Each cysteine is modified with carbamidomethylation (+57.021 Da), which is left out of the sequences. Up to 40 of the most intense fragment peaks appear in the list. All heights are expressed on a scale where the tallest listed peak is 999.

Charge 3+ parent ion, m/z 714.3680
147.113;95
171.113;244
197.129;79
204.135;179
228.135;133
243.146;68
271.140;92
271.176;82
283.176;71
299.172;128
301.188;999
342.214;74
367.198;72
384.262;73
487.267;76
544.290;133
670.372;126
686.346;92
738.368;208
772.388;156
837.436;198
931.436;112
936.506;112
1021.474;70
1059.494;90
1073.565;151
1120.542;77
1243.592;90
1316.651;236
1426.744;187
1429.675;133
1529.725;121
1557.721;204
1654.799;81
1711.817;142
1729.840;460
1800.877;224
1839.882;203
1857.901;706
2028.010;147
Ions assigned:
147.113  y(1) +K
204.135  y(2) +G
301.188  y(3) +P
487.267  y(4) +W
544.290  y(5) +G
738.368  y(7) +GH
837.436  y(8) +V
936.506  y(9) +V
1073.565  y(10) +H
1316.651  y(12) +NE
772.388  y(14)++ +NL
1729.840  y(16) +GE
1800.877  y(17) +A
1857.901  y(18) +G
2028.010  y(20) +GL
171.113  b(2) +LG
283.176  y(3)-H2O
1839.882  y(18)-H2O
228.135  internal NL
299.172  internal GLGA
Suggested sequence: LGLGAGENLNEHVVGHGWPGK
Chance of being right: 99%
Mods: none
Formula: C95H145N29O28
Theoretical neutral mass: 2140.0814 Da
Precursor mass error: +0.4 ppm
From protein: F420-dependent glucose-6-phosphate dehydrogenase (fgd2, A0ABY3YS27)
Residues whose order the peaks leave open: G6-E7, N8-L9, N10-E11, G15-H16

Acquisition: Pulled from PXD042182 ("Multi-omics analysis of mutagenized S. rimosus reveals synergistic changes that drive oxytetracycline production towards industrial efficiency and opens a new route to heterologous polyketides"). Species of origin: Streptomyces rimosus subsp. rimosus. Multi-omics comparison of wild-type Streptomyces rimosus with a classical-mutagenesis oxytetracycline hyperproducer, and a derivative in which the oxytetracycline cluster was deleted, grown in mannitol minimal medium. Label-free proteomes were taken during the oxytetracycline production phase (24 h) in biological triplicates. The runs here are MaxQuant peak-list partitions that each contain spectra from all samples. Digest: trypsin. Instrument | Q Exactive HF. The software merged each recognised isotope cluster into one peak at charge 1.